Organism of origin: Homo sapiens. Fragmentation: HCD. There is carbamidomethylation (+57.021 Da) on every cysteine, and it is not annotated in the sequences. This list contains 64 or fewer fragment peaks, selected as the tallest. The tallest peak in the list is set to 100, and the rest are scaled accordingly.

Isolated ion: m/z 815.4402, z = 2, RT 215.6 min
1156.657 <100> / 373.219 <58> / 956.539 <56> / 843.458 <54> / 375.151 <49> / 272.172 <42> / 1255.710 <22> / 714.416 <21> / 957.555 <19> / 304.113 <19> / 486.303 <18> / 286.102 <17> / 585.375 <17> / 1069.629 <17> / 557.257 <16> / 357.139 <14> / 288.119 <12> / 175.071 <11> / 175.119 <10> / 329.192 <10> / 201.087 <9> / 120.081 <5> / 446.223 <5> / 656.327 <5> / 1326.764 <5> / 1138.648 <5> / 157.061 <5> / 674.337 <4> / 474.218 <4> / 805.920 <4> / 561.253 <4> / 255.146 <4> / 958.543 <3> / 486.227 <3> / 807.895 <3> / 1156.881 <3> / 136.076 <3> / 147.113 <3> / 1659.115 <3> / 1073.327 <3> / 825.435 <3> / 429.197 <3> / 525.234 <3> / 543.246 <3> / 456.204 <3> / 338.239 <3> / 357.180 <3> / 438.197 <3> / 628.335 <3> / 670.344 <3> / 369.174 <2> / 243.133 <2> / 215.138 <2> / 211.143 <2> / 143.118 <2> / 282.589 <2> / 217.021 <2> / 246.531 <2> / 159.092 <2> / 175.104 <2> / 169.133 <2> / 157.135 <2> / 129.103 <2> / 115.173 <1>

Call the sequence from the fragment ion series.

Since the precursor at m/z 815.4402 has charge 2+, its neutral mass is 1628.866 Da.

From a start of water plus a proton (19.018), the y ions read from the C-terminal end:
y1 175.119: +156.101 = R
y2 272.172: +97.053 = P
y3 373.219: +101.047 = T
y4 486.303: +113.084 = L/I
y5 585.375: +99.072 = V
y6 714.416: +129.041 = E
y7 843.458: +129.042 = E
y8 956.539: +113.081 = L/I
y9 1069.629: +113.090 = L/I
y10 1156.657: +87.028 = S
y12 1326.764: +170.107 = a gap that could be A + V, or G + L/I
From the final y ion to the full peptide (MH+): 303.11 = a gap of unknown composition

Beginning at a proton (1.007), read the b ions from the N-terminus:
b2 175.071: +174.064 = possibly S + S
b3 304.113: +129.042 = E
b4 375.151: +71.038 = A
b5 474.218: +99.067 = V
b6 561.253: +87.035 = S
b7 674.337: +113.084 = L/I

These singly charged ions give only part of the sequence: {174.064}EAVSLLEEVLTPR. Leu and Ile weigh the same, so both are written L.

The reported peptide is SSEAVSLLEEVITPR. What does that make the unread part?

SS accounts for the 174.064 gap (calc. 174.064).
Calculated mass 1628.862 Da; observed 1628.866 Da.

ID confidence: secure
Ions assigned:
* 157.061 = b2-H2O
* 175.071 = b2
* 175.119 = y1
* 201.087 = internal EA
* 215.138 = internal IT
* 243.133 = internal LE
* 255.146 = y2-NH3
* 272.172 = y2
* 286.102 = b3-H2O
* 288.119 = internal SEA
* 304.113 = b3
* 357.139 = b4-H2O
* 373.219 = y3
* 375.151 = b4
* 446.223 = a5
* 456.204 = b5-H2O
* 474.218 = b5
* 486.303 = y4
* 543.246 = b6-H2O
* 561.253 = b6
* 585.375 = y5
* 656.327 = b7-H2O
* 674.337 = b7
* 714.416 = y6
* 843.458 = y7
* 956.539 = y8
* 1069.629 = y9
* 1138.648 = y10-H2O
* 1156.657 = y10
* 1326.764 = y12